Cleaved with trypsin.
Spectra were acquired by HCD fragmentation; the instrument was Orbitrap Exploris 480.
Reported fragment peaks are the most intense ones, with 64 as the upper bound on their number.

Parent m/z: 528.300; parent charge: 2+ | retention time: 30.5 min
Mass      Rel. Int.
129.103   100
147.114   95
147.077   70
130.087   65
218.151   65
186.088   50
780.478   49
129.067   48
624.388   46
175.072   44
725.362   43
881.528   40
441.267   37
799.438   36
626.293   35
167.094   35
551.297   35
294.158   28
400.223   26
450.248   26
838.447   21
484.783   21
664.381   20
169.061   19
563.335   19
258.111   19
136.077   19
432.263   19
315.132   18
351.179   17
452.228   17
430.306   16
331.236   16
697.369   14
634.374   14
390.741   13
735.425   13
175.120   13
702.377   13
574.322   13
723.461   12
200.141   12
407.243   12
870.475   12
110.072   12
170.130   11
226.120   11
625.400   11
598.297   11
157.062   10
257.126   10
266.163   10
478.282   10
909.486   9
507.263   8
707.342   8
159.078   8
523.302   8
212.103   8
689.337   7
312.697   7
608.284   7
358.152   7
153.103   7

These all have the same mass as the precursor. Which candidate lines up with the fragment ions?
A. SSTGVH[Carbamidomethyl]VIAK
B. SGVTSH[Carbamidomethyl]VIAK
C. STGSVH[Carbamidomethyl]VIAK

The answer is A.

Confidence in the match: 90%
Fragment matches: [(147.11, "y1"), (218.15, "y2"), (331.24, "y3"), (430.31, "y4"), (624.39, "y5"), (312.70, "y5++"), (723.46, "y6"), (780.48, "y7"), (390.74, "y7++"), (881.53, "y8"), (441.27, "y8++"), (484.78, "y9++"), (175.07, "b2"), (626.29, "b6"), (725.36, "b7"), (838.45, "b8"), (909.49, "b9"), (129.10, "y1-H2O"), (130.09, "y1-NH3"), (200.14, "y2-H2O"), (432.26, "y8-H2O++"), (157.06, "b2-H2O"), (258.11, "b3-H2O"), (315.13, "b4-H2O"), (608.28, "b6-H2O"), (147.08, "a2"), (598.30, "a6"), (697.37, "a7"), (159.08, "int TG"), (266.16, "int VH[Carbamidomethyl]-CO"), (294.16, "int VH[Carbamidomethyl]"), (351.18, "int GVH[Carbamidomethyl]"), (407.24, "int H[Carbamidomethyl]VI"), (450.25, "int GVH[Carbamidomethyl]V"), (452.23, "int TGVH[Carbamidomethyl]"), (478.28, "int H[Carbamidomethyl]VIA"), (110.07, "imm H")]